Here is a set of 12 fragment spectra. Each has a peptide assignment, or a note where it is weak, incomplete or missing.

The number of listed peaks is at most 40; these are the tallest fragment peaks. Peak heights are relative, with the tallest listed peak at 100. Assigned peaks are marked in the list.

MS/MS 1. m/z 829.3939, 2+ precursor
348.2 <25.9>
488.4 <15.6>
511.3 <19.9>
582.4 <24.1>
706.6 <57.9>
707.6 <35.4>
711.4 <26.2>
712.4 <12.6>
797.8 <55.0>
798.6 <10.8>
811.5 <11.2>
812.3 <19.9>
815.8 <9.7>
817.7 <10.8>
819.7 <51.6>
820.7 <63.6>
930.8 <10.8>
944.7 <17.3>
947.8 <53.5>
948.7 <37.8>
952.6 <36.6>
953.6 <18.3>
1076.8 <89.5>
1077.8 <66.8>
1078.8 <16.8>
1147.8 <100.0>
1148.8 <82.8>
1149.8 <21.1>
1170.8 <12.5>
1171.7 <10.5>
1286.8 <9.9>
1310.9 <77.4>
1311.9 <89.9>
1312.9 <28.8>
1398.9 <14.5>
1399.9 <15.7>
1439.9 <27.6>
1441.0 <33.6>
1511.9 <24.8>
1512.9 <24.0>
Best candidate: unassigned

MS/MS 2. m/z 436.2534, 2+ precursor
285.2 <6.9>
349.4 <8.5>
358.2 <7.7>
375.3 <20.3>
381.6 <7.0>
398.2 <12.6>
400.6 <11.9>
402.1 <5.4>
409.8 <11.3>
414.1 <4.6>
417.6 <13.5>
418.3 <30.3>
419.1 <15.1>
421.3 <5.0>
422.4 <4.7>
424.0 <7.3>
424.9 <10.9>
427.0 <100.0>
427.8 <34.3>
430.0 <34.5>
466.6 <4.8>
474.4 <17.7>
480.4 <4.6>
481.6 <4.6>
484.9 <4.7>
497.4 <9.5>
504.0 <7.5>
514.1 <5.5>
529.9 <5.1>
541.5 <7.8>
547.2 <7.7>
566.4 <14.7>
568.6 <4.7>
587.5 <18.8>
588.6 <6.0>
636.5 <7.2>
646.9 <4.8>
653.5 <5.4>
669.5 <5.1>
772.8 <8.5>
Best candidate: not identified

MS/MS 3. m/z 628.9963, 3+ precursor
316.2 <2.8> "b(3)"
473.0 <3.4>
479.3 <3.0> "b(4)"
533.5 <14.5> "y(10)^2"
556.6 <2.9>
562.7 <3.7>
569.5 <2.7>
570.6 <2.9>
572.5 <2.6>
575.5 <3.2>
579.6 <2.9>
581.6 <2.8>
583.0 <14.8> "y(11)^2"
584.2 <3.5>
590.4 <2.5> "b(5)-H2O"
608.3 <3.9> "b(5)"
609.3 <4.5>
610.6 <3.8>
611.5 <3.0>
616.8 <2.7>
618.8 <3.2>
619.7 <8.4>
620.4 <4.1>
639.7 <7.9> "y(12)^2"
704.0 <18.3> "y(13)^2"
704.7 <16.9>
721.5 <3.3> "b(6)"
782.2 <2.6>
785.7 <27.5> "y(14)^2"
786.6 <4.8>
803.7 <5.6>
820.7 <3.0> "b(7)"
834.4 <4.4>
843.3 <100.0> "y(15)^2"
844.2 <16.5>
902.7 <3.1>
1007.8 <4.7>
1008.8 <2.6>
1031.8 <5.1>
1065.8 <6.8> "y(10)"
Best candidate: SLDYELVPVNLATGEHK (prob. 90%)

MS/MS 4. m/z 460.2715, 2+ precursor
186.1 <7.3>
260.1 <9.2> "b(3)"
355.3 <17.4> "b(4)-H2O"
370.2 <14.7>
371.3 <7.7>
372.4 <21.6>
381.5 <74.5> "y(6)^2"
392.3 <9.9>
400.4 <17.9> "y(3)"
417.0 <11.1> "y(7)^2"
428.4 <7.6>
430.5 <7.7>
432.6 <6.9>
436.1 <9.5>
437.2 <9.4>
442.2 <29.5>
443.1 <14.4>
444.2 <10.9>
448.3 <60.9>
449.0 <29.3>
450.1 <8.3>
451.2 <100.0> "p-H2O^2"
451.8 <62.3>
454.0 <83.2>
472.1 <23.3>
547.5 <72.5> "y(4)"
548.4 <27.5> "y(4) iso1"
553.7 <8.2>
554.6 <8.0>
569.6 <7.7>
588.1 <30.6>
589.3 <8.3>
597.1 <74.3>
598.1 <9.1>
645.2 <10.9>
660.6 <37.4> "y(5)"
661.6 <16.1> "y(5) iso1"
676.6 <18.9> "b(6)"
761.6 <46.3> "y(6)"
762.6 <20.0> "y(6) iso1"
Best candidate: SATLFRPK (prob. 95%)

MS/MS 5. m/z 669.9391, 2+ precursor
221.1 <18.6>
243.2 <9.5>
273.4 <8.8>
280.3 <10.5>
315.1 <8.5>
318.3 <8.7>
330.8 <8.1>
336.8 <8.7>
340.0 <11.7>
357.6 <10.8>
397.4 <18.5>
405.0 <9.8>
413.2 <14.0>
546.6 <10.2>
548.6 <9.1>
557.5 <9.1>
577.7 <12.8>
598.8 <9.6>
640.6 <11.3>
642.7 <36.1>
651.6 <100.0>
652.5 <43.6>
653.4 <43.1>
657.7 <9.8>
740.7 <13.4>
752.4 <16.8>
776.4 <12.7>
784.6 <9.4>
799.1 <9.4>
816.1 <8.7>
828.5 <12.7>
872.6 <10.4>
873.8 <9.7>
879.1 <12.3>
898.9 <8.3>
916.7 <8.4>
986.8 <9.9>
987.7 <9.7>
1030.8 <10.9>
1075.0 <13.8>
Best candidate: unassigned

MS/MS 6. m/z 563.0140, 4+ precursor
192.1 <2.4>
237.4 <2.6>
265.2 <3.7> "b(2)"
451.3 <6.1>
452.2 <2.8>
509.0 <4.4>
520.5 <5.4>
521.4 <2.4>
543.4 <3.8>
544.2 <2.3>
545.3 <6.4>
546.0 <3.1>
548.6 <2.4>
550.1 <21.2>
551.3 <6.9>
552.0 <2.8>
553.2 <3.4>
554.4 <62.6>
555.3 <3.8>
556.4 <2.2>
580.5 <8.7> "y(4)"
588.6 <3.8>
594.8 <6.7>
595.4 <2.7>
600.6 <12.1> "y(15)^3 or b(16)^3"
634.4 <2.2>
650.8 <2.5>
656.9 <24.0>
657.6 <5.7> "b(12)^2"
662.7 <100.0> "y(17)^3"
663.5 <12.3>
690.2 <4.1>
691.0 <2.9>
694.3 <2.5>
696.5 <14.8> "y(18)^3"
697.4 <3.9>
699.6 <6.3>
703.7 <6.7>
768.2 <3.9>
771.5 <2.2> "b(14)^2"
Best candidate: YTSVTNNHAHTSNNQELYR (prob. 80%)

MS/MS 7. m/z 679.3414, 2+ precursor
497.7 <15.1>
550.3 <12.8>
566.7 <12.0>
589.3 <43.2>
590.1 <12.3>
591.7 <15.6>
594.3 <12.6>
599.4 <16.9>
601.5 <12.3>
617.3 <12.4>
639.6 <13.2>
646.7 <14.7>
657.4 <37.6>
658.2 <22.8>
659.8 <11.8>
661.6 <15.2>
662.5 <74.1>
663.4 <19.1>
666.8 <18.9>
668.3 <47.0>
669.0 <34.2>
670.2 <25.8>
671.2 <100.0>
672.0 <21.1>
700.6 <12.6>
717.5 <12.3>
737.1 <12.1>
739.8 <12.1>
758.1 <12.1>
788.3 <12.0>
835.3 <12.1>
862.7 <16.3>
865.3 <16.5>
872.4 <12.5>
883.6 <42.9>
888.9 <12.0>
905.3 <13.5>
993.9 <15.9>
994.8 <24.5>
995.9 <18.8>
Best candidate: no reliable match

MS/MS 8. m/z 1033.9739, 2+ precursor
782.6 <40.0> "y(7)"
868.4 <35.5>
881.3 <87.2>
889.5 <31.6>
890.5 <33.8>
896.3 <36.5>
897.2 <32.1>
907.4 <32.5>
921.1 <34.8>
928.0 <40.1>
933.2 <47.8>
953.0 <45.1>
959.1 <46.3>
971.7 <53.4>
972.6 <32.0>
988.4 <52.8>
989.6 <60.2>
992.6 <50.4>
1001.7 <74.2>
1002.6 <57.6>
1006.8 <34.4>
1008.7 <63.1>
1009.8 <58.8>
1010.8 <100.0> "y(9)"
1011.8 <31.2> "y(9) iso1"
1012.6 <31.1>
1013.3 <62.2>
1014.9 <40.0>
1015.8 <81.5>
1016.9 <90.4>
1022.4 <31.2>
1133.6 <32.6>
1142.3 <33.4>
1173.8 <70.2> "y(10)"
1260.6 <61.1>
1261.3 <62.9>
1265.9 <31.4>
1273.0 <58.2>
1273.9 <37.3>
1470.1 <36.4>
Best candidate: VM(ox)FSDINAYEVNFGTSEK (prob. 60%)

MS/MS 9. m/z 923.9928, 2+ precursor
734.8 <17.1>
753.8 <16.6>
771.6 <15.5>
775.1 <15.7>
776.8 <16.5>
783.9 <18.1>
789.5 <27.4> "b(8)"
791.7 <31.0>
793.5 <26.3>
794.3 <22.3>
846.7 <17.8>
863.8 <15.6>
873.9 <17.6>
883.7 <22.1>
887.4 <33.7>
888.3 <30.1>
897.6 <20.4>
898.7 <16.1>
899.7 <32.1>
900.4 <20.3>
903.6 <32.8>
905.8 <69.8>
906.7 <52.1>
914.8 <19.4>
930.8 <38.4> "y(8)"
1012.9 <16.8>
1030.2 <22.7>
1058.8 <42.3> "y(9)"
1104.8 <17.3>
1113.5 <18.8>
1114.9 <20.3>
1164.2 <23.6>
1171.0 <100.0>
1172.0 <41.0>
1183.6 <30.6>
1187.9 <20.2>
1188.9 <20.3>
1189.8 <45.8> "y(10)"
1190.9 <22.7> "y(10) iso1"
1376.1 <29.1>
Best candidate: SDIGVSVMQPVLDFLAR (prob. 60%)

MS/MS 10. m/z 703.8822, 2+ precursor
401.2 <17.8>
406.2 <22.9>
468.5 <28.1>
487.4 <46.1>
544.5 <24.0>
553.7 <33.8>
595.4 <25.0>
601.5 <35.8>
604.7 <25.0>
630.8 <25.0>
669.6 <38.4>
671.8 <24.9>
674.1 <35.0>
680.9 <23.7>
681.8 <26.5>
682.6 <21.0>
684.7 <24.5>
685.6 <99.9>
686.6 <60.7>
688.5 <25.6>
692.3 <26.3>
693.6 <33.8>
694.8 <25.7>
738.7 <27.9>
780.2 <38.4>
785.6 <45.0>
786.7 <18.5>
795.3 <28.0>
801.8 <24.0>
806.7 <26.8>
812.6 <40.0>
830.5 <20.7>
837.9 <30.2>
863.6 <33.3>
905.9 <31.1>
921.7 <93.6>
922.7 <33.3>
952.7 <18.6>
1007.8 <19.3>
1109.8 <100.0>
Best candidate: no peptide assigned

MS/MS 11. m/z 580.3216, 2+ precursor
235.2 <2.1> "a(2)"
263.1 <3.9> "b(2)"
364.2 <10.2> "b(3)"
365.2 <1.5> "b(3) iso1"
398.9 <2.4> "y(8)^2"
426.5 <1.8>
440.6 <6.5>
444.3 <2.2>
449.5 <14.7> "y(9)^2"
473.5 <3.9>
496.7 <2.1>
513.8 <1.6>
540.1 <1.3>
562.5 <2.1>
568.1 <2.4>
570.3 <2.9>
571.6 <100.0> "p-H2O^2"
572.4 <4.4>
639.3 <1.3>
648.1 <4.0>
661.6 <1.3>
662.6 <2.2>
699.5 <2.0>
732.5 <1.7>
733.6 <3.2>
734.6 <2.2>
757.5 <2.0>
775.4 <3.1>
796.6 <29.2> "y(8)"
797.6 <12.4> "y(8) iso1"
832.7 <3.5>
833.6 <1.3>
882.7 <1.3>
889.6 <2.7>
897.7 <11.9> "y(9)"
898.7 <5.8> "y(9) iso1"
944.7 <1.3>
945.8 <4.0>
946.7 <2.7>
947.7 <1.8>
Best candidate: VYTPGGPEVLK (prob. 25%)

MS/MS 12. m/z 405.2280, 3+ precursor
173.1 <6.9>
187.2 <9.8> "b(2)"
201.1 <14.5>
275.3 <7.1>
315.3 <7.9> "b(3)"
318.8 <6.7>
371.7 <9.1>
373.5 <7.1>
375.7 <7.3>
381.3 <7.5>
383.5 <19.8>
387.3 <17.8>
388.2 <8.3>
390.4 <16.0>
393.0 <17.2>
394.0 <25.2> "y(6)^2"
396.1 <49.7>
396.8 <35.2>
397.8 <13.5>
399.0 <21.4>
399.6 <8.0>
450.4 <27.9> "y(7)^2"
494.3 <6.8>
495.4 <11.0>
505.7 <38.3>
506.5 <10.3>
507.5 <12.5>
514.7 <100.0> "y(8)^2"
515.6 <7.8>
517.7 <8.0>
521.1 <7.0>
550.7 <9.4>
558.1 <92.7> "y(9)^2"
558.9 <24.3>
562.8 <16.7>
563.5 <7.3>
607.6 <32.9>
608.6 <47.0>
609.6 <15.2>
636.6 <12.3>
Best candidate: VSQLEHVFVR (prob. 35%)

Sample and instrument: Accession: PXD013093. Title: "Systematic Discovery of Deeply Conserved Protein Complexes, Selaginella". Source species: Selaginella moellendorffii. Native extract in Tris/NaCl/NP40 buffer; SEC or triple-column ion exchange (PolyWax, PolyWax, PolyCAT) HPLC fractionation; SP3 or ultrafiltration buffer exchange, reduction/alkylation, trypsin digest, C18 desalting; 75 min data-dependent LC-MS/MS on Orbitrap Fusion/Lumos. Digestion protease: trypsin. Which instrument? Orbitrap Fusion Lumos. Expect fragment mass errors of up to 0.5 m/z.